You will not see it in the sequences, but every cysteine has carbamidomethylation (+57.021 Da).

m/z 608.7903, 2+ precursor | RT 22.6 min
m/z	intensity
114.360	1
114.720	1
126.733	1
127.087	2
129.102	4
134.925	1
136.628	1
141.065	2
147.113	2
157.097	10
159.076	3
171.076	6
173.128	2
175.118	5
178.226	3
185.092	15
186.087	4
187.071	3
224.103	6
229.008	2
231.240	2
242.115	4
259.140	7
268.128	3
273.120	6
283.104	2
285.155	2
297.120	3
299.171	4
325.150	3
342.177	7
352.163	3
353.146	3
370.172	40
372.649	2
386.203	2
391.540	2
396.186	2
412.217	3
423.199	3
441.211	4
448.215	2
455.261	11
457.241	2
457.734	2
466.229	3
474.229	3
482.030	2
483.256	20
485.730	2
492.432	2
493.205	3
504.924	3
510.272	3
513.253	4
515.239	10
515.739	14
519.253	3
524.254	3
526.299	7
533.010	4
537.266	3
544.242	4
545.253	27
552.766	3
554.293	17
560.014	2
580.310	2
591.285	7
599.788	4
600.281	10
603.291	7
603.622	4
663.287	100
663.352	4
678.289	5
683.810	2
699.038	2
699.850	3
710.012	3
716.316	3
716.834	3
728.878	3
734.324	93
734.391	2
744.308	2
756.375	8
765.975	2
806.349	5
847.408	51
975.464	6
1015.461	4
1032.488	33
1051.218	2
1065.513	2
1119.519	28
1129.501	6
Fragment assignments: 175.118 is y(1), 663.287 is y(6), 734.324 is y(7), 847.408 is y(8), 975.464 is y(9), 1032.488 is y(10), 1119.519 is y(11), 185.092 is b(2), 242.115 is b(3), 370.172 is b(4), 483.256 is b(5), 554.293 is b(6), 716.316 is y(7)-H2O, 1015.461 is y(10)-NH3, 224.103 is b(3)-H2O, 352.163 is b(4)-H2O, 353.146 is b(4)-NH3, 466.229 is b(5)-NH3, 537.266 is b(6)-NH3, 157.097 is a(2), 342.177 is a(4), 455.261 is a(5), 526.299 is a(6), 599.788 is precursor-H2O^2, 600.281 is precursor-NH3^2, 186.087 is int GQ, 273.120 is int SGQ, 299.171 is int GQI, 386.203 is int SGQI
Sequence: PSGQIAPSCGSR, 99%
Chemical formula: C48H81N17O18S; Precursor mass error: -0.5 ppm; Bonds covered: 7 of 11; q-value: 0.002; Precursor neutral mass: 1215.566 Da; Order taken from the database: P7-S11

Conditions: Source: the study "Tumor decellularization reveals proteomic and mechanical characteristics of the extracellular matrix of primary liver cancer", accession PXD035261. Species of origin: Homo sapiens. The protease here was trypsin. Fragmentation by HCD; spectra measured on Orbitrap Fusion Lumos.